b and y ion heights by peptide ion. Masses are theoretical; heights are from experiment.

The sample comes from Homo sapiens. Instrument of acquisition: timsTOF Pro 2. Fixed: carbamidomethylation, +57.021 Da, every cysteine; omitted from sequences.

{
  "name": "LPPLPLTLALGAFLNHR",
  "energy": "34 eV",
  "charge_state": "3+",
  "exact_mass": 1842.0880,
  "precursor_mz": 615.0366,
  "masses": [270.156, 308.197, 312.178, 343.690, 379.209, 407.720, 421.281, 426.221, 464.262, 518.334, 539.305, 556.322, 606.846, 631.418, 663.388, 686.373, 711.914, 732.465, 757.410, 768.456, 814.432, 816.983, 845.549, 865.509, 916.587, 927.516, 998.553, 1086.692, 1111.637, 1157.729, 1212.685, 1422.822],
  "heights": [35, 33, 31, 37, 41, 37, 26, 50, 37, 39, 53, 29, 35, 26, 29, 49, 40, 24, 46, 26, 98, 32, 37, 28, 11, 100, 44, 23, 22, 5, 13, 16],
  "annotation": ["y(4)++", "b(3)", "y(2)", "y(5)++", "y(6)++", "y(7)++", "b(4)", "y(3)", "y(8)++", "b(5)", "y(4)", "y(10)++", "y(11)++", "b(6)", "y(12)++", "y(5)", "y(13)++", "b(7)", "y(6)", "y(14)++", "y(7)", "y(15)++", "b(8)", "y(16)++", "b(9)", "y(8)", "y(9)", "b(11)", "y(10)", "b(12)", "y(11)", "y(13)"]
}

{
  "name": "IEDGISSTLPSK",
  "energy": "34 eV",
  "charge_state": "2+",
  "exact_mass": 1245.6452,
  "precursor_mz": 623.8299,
  "masses": [234.145, 331.198, 415.182, 444.282, 528.266, 545.329, 632.361, 719.393, 832.477, 889.499, 1004.526, 1133.568],
  "heights": [42, 26, 72, 35, 3, 10, 39, 100, 21, 71, 57, 8],
  "annotation": ["y(2)", "y(3)", "b(4)", "y(4)", "b(5)", "y(5)", "y(6)", "y(7)", "y(8)", "y(9)", "y(10)", "y(11)"]
}

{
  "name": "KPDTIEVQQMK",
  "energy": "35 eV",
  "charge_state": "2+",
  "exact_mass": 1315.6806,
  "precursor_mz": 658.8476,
  "masses": [226.155, 278.153, 341.182, 406.212, 442.230, 534.270, 555.314, 633.339, 684.356, 762.381, 783.425, 875.466, 911.483, 976.513, 1039.542, 1091.540, 1170.582, 1188.593],
  "heights": [41, 23, 27, 55, 57, 67, 54, 58, 68, 74, 89, 19, 72, 76, 61, 54, 17, 100],
  "annotation": ["b(2)", "y(2)", "b(3)", "y(3)", "b(4)", "y(4)", "b(5)", "y(5)", "b(6)", "y(6)", "b(7)", "y(7)", "b(8)", "y(8)", "b(9)", "y(9)", "b(10)", "y(10)"]
}

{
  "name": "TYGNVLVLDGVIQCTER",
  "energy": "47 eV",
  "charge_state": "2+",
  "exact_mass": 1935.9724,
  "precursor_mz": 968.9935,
  "masses": [265.118, 304.162, 322.140, 405.209, 436.183, 535.251, 565.240, 648.335, 693.298, 747.404, 806.383, 860.488, 905.451, 962.472, 975.515, 1032.536, 1077.499, 1131.604, 1190.583, 1289.652, 1402.736, 1501.804, 1672.869],
  "heights": [67, 51, 29, 65, 25, 87, 35, 65, 100, 43, 68, 80, 29, 85, 49, 27, 43, 28, 65, 64, 43, 4, 23],
  "annotation": ["b(2)", "y(2)", "b(3)", "y(3)", "b(4)", "b(5)", "y(4)", "b(6)", "y(5)", "b(7)", "y(6)", "b(8)", "y(7)", "y(8)", "b(9)", "b(10)", "y(9)", "b(11)", "y(10)", "y(11)", "y(12)", "y(13)", "y(15)"]
}

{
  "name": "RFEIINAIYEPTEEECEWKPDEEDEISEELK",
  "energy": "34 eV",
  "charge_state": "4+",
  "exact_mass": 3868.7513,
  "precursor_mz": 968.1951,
  "masses": [387.219, 422.737, 433.219, 479.279, 546.303, 560.811, 605.314, 625.332, 659.388, 716.820, 718.398, 773.430, 780.867, 844.468, 957.552, 962.468, 1018.444, 1062.483, 1120.615, 1155.523, 1212.008, 1219.570, 1249.658, 1262.531, 1311.058, 1335.580, 1375.579, 1457.111],
  "heights": [47, 100, 47, 70, 52, 67, 81, 87, 29, 50, 28, 61, 87, 100, 62, 56, 48, 25, 6, 78, 41, 25, 35, 38, 35, 30, 47, 19],
  "annotation": ["b(6)++", "b(7)++", "b(3)", "b(8)++", "b(4)", "b(9)++", "y(5)", "b(10)++", "b(5)", "y(12)++", "y(6)", "b(6)", "y(13)++", "b(7)", "b(8)", "y(8)", "y(16)++", "b(17)++", "b(9)", "b(18)++", "y(19)++", "b(19)++", "b(10)", "y(20)++", "y(21)++", "y(11)", "y(22)++", "y(23)++"]
}

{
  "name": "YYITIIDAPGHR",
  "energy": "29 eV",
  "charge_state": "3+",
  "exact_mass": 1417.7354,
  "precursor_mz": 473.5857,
  "masses": [327.134, 369.199, 440.218, 466.252, 490.270, 537.289, 541.266, 546.812, 652.316, 765.400, 767.434, 878.484, 979.532],
  "heights": [33, 85, 53, 84, 56, 94, 35, 50, 100, 53, 24, 15, 54],
  "annotation": ["b(2)", "y(3)", "b(3)", "y(4)", "y(9)++", "y(5)", "b(4)", "y(10)++", "y(6)", "y(7)", "b(6)", "y(8)", "y(9)"]
}

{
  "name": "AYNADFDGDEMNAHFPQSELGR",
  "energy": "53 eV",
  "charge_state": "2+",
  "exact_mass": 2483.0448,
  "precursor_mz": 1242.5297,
  "masses": [345.224, 561.299, 786.410, 797.310, 933.479, 1070.538],
  "heights": [100, 73, 91, 66, 61, 46],
  "annotation": ["y(3)", "y(5)", "y(7)", "b(7)", "y(8)", "y(9)"]
}

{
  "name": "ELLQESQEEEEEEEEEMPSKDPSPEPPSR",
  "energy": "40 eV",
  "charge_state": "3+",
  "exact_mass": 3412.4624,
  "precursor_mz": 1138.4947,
  "masses": [456.257, 613.319, 682.352, 828.410, 957.452, 981.464, 1086.495, 1229.016, 1357.567, 1401.083],
  "heights": [46, 100, 27, 45, 85, 71, 49, 64, 42, 41],
  "annotation": ["y(4)", "b(5)", "y(6)", "b(7)", "b(8)", "y(9)", "b(9)", "y(21)++", "y(23)++", "y(24)++"]
}

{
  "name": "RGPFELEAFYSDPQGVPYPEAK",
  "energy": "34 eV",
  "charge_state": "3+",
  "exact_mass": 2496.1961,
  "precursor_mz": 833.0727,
  "masses": [444.245, 524.267, 543.285, 587.294, 605.798, 607.309, 644.314, 649.314, 700.378, 704.361, 755.354, 803.430, 829.420, 847.894, 860.451, 897.428, 900.457, 1047.526, 1085.563, 1200.589, 1287.622, 1297.621, 1412.648],
  "heights": [60, 100, 81, 91, 32, 67, 51, 79, 20, 19, 97, 31, 83, 59, 29, 61, 45, 52, 51, 5, 17, 32, 35],
  "annotation": ["y(4)", "b(9)++", "y(10)++", "b(5)", "b(10)++", "y(5)", "y(12)++", "b(11)++", "b(6)", "y(6)", "b(13)++", "y(7)", "b(7)", "b(15)++", "y(8)", "b(16)++", "b(8)", "b(9)", "y(10)", "y(11)", "y(12)", "b(11)", "b(12)"]
}